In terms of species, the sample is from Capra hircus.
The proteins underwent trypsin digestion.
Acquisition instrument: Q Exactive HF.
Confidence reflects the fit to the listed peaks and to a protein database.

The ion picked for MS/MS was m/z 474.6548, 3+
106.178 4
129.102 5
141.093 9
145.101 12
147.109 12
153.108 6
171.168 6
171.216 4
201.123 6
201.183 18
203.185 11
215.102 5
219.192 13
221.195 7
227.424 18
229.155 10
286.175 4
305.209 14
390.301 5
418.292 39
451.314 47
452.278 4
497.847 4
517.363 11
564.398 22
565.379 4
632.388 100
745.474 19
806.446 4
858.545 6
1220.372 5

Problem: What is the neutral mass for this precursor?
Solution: The expression (m/z − 1.00728) × 3 evaluates to 1420.943 Da.

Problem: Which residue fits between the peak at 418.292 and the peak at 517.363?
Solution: Taking the difference yields 99.071, in agreement with valine (V), residue mass 99.068.

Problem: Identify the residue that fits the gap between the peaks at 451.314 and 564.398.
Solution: The gap amounts to 113.084; the matching residue is leucine or isoleucine (L/I) at residue mass 113.084.

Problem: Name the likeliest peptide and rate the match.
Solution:
* (itraq8)-IVDILLK(itraq8) | very likely

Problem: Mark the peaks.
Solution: 215.102 (internal VD), 305.209 (tag ion), 390.301 (a1), 418.292 (b1), 451.314 (y1), 517.363 (b2), 564.398 (y2), 632.388 (b3), 745.474 (b4), 858.545 (b5)

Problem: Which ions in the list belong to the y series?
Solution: y1 and y2.

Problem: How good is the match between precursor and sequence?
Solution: The error is -3.7 ppm relative to the theoretical m/z of 474.6566.

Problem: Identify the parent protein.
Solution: Vacuolar protein sorting-associated protein 8 homolog (A0A8C2PCZ6), residues 812 to 818; it is shared, with other genes numbering 5.

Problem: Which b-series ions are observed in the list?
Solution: b1, b2, b3, b4 and b5.